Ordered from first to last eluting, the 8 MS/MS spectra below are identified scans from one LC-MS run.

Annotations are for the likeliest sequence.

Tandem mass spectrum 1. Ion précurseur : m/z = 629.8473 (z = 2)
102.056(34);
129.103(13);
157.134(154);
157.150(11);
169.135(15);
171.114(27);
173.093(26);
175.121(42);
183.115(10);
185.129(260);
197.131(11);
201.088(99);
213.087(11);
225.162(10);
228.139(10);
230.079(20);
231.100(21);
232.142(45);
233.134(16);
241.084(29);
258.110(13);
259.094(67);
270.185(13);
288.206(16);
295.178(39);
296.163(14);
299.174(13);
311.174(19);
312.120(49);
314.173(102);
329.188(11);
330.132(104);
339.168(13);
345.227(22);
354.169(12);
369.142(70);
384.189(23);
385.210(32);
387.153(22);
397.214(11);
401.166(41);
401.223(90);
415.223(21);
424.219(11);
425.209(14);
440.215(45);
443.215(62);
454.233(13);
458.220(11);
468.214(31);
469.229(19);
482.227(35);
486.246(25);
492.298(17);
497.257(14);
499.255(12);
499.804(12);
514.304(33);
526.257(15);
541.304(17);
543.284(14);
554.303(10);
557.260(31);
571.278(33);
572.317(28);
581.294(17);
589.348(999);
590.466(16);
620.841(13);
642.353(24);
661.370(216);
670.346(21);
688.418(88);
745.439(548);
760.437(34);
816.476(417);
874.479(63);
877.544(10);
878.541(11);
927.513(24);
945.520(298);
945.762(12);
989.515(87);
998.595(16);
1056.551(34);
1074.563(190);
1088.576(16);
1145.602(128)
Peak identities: 175.12 y1 +R, 232.14 y2 +G, 345.23 y3 +L, 492.30 y4 +F, 589.35 y5 +P, 688.42 y6 +V, 745.44 y7 +G, 816.48 y8 +A, 945.52 y9 +E, 1074.56 y10 +E, 1145.60 y11 +A, 185.13 b2 +LA, 314.17 b3 +E, 443.22 b4 +E, 571.28 b6 +AG, 670.35 b7 +V, 572.32 y5-NH3, 927.51 y9-H2O, 1056.55 y10-H2O, 296.16 b3-H2O, 425.21 b4-H2O, 157.13 a2, 415.22 a4, 543.28 a6, 642.35 a7, 620.84 p-H2O++, 169.14 internal VP-CO, 171.11 internal LG, 173.09 internal AE-CO, 197.13 internal VP, 201.09 internal AE, 231.10 internal EE-CO, 241.08 internal EE-H2O, 258.11 internal EAG, 259.09 internal EE, 312.12 internal AEE-H2O, 330.13 internal AEE, 387.15 internal EEAG, 401.17 internal AEEA, 401.22 internal GVPF, 102.06 immonium E
Peptide candidates:
1. LAEEAGVPFLGR [0.99]
PTMs: none
Chemical formula: C57H91N15O17

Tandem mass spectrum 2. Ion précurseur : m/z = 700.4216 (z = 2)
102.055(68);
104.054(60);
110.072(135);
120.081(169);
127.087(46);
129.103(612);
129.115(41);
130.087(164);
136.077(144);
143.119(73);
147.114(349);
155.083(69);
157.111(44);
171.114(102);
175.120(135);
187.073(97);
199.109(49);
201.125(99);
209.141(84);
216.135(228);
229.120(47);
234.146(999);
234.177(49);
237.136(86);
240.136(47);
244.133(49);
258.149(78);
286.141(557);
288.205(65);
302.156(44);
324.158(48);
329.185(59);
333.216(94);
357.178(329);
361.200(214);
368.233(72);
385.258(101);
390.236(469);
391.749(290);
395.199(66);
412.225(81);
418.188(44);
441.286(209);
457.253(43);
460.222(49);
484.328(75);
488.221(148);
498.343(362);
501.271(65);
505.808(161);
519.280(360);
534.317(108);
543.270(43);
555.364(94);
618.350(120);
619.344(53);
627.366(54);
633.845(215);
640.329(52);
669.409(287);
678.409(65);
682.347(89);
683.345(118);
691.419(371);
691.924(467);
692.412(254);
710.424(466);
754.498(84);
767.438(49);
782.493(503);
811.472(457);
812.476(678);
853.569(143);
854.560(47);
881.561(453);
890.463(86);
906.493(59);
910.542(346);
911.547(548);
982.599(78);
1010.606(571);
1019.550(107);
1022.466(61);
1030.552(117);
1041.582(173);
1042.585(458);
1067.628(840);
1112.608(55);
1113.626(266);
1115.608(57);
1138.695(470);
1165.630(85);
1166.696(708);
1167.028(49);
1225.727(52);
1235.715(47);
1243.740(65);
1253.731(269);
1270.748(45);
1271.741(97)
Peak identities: 147.11 y1 +K, 234.15 y2 +S, 333.22 y3 +V, 390.24 y4 +G, 519.28 y5 +E, 618.35 y6 +V, 1243.74 y12, 484.33 b4, 555.36 b5 +A, 669.41 b6 +N, 782.49 b7 +L, 391.75 b7++, 881.56 b8 +V, 441.29 b8++, 1010.61 b9 +E, 505.81 b9++, 1067.63 b10 +G, 534.32 b10++, 1166.70 b11 +V, 1253.73 b12 +S, 627.37 b12++, 129.10 y1-H2O, 130.09 y1-NH3, 216.14 y2-H2O, 501.27 y5-H2O, 1225.73 y12-H2O, 1235.72 b12-H2O, 129.12 a1, 754.50 a7, 853.57 a8, 1138.70 a11, 691.42 p-H2O++, 201.13 internal VE-CO, 229.12 internal VE, 244.13 internal GVS, 102.06 immonium E, 691.92 p-H2O++ isotope
Peptide candidates:
1. RTLLANLVEGVSK [0.99]
PTMs: none
Chemical formula: C61H110N18O19
Further peaks fit a co-eluting peptide: ADVAMVTPDLPLR/2 at m/z 699.38, with 175.12 y1, 187.07 b2, 286.14 b3, 288.21 y2, 357.18 b4, 385.26 y3, 488.22 b5, 498.34 y4, 710.42 y6, 811.47 y7, 910.54 y8, 1041.58 y9

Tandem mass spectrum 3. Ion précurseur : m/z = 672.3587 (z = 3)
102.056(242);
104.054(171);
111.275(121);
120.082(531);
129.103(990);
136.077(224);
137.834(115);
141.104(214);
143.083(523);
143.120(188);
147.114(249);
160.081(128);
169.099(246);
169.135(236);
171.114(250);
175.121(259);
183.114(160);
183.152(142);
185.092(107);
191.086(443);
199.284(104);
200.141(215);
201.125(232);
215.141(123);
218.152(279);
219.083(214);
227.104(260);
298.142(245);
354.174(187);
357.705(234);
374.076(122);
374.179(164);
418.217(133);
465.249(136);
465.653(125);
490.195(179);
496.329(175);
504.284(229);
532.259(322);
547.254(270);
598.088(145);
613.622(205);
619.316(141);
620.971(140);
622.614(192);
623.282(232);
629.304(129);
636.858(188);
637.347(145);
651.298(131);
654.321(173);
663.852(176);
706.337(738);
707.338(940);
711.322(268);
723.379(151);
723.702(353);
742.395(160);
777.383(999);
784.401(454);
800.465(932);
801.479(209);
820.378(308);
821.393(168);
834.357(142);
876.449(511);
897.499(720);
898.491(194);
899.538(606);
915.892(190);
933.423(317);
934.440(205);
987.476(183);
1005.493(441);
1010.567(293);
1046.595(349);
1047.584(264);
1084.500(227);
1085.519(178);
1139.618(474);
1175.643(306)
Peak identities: 175.12 y1 +R, 504.28 y4 +VTE, 619.32 y5 +D, 706.34 y6 +S, 777.38 y7 +A, 876.45 y8 +V, 1005.49 y9 +E, 784.40 b8, 897.50 b9 +I, 1010.57 b10 +L, 1139.62 b11 +E, 987.48 y9-H2O, 102.06 immonium E
Peptide candidates:
1. DAASRPVSILEVASDVTER [0.90]
PTMs: none
Chemical formula: C84H143N25O32

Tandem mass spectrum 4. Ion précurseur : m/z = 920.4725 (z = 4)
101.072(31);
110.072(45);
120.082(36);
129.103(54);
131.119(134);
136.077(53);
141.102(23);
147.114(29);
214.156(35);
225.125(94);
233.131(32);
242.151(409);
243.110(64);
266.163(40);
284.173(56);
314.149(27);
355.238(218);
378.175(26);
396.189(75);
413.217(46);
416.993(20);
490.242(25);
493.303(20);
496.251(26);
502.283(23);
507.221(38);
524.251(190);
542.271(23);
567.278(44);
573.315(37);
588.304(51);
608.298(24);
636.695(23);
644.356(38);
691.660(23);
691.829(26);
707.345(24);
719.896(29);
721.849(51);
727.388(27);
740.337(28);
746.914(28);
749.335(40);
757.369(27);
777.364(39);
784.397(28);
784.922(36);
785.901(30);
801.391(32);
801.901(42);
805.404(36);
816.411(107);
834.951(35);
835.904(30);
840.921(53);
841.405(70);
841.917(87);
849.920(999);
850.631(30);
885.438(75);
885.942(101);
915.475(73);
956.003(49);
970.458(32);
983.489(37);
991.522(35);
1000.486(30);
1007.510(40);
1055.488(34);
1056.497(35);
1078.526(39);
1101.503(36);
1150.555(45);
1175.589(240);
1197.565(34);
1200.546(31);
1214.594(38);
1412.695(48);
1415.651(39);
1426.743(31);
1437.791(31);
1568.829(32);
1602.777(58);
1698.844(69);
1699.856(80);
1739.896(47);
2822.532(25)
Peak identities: 147.11 y1 +K, 284.17 y2 +H, 502.28 y4 +FA, 573.32 y5 +A, 644.36 y6 +A, 816.41 y8 +GD, 915.48 y9 +V, 1078.53 y10 +Y, 1175.59 y11 +P, 588.30 y11++, 801.39 y15++, 1698.84 y16 +P, 849.92 y16++, 885.44 y17++ +A, 242.15 b2 +LQ, 355.24 b3 +L, 1437.79 b13, 1568.83 b14 +M, 784.92 b14++, 129.10 y1-H2O, 266.16 y2-H2O, 840.92 y16-H2O++, 841.41 y16-NH3++, 1412.70 y26-NH3++, 225.13 b2-NH3, 214.16 a2, 243.11 internal NQ, 314.15 internal NQA, 396.19 internal PPSN, 413.22 internal VNQA, 524.25 internal PPSNQ, 101.07 immonium Q, 110.07 immonium H, 120.08 immonium F, 136.08 immonium Y, 885.94 y17++ isotope, 1699.86 y16 isotope
Peptide candidates:
1. LQLITPTAHFVSEMVNQAPPSNQPYVGDAAFAHK [0.90]
PTMs: none
Chemical formula: C166H252N44O49S

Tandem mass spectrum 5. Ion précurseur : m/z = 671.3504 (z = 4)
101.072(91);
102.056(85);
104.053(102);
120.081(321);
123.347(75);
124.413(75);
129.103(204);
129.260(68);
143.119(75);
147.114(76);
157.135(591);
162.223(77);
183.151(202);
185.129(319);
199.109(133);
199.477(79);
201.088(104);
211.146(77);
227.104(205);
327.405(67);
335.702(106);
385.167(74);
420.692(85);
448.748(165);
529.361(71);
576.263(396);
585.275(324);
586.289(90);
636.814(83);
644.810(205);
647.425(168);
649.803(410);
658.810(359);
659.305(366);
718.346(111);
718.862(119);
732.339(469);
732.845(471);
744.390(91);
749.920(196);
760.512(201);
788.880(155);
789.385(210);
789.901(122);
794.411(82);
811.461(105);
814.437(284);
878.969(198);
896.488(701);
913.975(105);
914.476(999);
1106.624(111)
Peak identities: 335.70 y6++, 896.49 y8 +PE, 448.75 y8++, 1106.62 y10 +PL, 420.69 b7++, 585.28 b10++ +IDT, 658.81 b11++ +F, 732.34 b12++ +F, 788.88 b13++ +L, 576.26 b10-H2O++, 649.80 b11-H2O++, 102.06 immonium E, 120.08 immonium F, 732.85 b12++ isotope, 789.39 b13++ isotope
Peptide candidates:
1. RPNGYHDIDTFFLPLPEPADVLR [0.90]
PTMs: none
Chemical formula: C124H184N32O35

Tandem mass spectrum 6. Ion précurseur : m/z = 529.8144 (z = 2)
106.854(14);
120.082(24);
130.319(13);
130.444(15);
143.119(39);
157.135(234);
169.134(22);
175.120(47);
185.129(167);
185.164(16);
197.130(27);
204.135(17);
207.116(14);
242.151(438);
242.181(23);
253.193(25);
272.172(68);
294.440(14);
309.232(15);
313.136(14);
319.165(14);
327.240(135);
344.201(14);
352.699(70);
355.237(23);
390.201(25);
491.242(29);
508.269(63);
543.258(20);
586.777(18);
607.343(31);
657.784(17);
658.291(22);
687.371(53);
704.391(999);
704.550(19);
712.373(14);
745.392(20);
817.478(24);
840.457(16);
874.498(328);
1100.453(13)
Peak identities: 175.12 y1 +R, 508.27 y3 +FW, 607.34 y4 +V, 704.39 y5 +P, 352.70 y5++, 817.48 y6 +L, 874.50 y7 +G, 185.13 b2 +AL, 242.15 b3 +G, 355.24 b4 +L, 491.24 y3-NH3, 687.37 y5-NH3, 157.14 a2, 327.24 a4, 169.13 internal PV-CO, 197.13 internal PV, 344.20 internal PVF, 120.08 immonium F
Peptide candidates:
1. ALGLPVFWR [0.99]
PTMs: none
Chemical formula: C53H79N13O10

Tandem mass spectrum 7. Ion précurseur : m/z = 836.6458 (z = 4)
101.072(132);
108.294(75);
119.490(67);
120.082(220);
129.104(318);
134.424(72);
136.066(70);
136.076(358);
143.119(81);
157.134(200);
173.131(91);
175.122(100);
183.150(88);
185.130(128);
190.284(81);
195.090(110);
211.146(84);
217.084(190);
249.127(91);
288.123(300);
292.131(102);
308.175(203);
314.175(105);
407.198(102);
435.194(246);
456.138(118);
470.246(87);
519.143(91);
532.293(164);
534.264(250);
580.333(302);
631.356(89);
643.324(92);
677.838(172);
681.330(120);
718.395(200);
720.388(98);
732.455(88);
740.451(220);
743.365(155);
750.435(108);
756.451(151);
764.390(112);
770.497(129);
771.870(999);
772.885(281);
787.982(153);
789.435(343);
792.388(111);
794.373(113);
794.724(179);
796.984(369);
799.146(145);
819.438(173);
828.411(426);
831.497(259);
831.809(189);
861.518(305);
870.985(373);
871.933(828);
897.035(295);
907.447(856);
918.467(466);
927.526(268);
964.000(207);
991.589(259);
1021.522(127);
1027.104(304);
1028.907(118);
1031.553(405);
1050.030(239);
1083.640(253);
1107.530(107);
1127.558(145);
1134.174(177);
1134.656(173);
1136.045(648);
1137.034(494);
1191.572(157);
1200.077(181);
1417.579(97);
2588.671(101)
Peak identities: 175.12 y1 +R, 677.84 y12++, 743.37 y13++ +M, 771.87 y14++ +G, 828.41 y15++ +I, 871.93 y16++ +S, 907.45 y17++ +A, 964.00 y18++ +L, 1021.52 y19++ +D, 1050.03 y20++ +G, 1107.53 y21++ +D, 1136.05 y22++ +G, 1200.08 y23++ +Q, 217.08 b2 +TD, 288.12 b3 +A, 435.19 b4 +F, 534.26 b5 +V, 681.33 b6 +F, 1417.58 b13, 1191.57 y23-NH3++, 407.20 a4, 314.18 internal AEI, 101.07 immonium Q, 120.08 immonium F, 136.08 immonium Y
Peptide candidates:
1. TDAFVFTYQGDGDLASIGMAEIMHAANRGER [0.99]
PTMs: none
Chemical formula: C143H219N41O48S2

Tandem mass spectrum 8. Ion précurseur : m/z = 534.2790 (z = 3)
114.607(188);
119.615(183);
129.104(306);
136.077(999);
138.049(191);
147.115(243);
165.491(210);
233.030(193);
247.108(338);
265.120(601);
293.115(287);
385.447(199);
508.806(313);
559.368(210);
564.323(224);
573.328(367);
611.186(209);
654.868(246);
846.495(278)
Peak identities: 147.12 y1 +K, 846.50 y7, 508.81 y9++ +GL, 573.33 y10++ +E, 654.87 y11++ +Y, 293.12 b2 +EY, 129.10 y1-H2O, 564.32 y10-H2O++, 265.12 a2, 136.08 immonium Y
Peptide candidates:
1. EYYEGLTEKVEIK [0.90]
PTMs: none
Chemical formula: C73H113N15O25

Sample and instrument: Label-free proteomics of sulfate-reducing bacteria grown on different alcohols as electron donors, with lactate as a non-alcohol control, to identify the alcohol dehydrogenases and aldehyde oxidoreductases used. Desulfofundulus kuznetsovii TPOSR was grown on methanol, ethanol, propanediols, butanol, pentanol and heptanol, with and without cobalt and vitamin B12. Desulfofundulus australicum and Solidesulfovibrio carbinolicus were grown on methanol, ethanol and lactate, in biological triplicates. Mid-exponential cells pelleted, sonicated, reduced (DTT), urea-denatured, acrylamide-alkylated, protein aggregation capture on magnetic beads, on-bead trypsin digestion, C8 cleanup; label-free nLC-MS/MS on Orbitrap Exploris 480. Peptides were generated by digestion with trypsin. Acquisition: HCD on Orbitrap Exploris 480.